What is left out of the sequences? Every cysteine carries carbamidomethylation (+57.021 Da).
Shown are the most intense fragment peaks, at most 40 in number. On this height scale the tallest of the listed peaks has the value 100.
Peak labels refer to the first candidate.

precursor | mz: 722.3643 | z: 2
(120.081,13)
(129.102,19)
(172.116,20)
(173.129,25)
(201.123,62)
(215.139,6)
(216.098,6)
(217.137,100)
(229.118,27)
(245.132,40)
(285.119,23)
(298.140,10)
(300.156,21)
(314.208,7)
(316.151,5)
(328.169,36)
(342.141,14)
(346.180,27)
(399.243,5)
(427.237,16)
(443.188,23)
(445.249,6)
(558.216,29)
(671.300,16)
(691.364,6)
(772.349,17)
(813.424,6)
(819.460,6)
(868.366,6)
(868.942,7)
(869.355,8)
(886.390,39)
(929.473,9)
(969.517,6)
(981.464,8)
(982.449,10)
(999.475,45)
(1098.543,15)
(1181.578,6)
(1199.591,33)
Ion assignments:
ion	m/z
int TV-CO	173.129
int TV	201.123
int IT	215.139
int NT	216.098
a2	217.137
int ID	229.118
b2	245.132
y2	285.119
int ITV	314.208
b3-H2O	328.169
y3	342.141
b3	346.180
b4-H2O	427.237
y4	443.188
b4	445.249
y5	558.216
y6	671.300
y7	772.349
y8	886.390
y9-H2O	981.464
y9-NH3	982.449
y9	999.475
y10	1098.543
y11-H2O	1181.578
y11	1199.591
Best candidate: MITVLNTIDTGHE (very high, 99%)
Error: +4.5 ppm | Explained intensity: 81% | From protein: Protein SEC13 homolog (LOC113505023, A0A7E5WRE9) | Protein positions: 1-13 | Taxon: Trichoplusia ni | Measured neutral mass: 1442.714 Da

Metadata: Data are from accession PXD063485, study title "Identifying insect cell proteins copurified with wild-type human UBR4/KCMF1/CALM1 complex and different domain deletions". The sample under study is from Trichoplusia ni. Experimental condition: strain: High Five cells; material: purified recombinant human UBR4/KCMF1/CALM1 complex with copurified insect proteins; extract: HisTrap affinity and size-exclusion purification. Digestion enzyme: Asp-N. The instrument was Orbitrap Exploris 480, and the fragmentation method was HCD.